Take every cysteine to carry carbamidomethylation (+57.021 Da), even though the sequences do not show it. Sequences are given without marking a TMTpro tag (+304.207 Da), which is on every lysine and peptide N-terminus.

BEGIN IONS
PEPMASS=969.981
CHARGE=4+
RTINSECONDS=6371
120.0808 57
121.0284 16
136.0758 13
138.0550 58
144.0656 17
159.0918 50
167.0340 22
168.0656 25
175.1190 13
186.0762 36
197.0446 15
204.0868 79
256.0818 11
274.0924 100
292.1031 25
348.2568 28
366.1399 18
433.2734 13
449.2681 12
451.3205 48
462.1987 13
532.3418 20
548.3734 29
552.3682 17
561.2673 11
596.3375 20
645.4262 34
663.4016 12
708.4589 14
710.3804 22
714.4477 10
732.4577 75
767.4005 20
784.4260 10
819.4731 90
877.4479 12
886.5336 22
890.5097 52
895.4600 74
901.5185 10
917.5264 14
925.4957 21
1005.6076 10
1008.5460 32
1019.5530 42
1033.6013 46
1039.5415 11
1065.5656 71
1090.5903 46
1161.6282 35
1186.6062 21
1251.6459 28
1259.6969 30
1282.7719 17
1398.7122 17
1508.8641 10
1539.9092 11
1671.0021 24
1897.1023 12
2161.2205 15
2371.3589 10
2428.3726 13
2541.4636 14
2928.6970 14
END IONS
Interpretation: GSFNGQIGWFPSNYVLEEADEAAAEAPSFLSLR (confidence 0.90)
Calculated mass: 3875.8967 Da
Bond coverage: 15 of 32
Source protein: Cytoplasmic protein (Nck2, A6INR5)
Protein positions: 151-183
Protein's organism: Rattus norvegicus
Annotated peaks: imm. F = 120.0808 | imm. Y = 136.0758 | imm. W = 159.0918 | y1 = 175.1190 | b2 = 449.2681 | internal-PSNY = 462.1987 | internal-PSNYV = 561.2673 | b3 = 596.3375 | b4 = 710.3804 | b5 = 767.4005 | y7 = 819.4731 | b6-H2O = 877.4479 | y8 = 890.5097 | b6 = 895.4600 | b7 = 1008.5460 | y9 = 1019.5530 | b8 = 1065.5656 | y10 = 1090.5903 | y11 = 1161.6282 | b9 = 1251.6459 | b10 = 1398.7122

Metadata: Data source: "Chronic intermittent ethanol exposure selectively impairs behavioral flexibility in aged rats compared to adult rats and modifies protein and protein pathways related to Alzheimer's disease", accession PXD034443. The sample originates from Rattus norvegicus. The sample: material: hippocampus; time: aged (70 weeks old at start); tmt mix: ethanol gavage and water gavage rats; fraction: 4. Proteolysis: trypsin. Recorded on Q Exactive HF.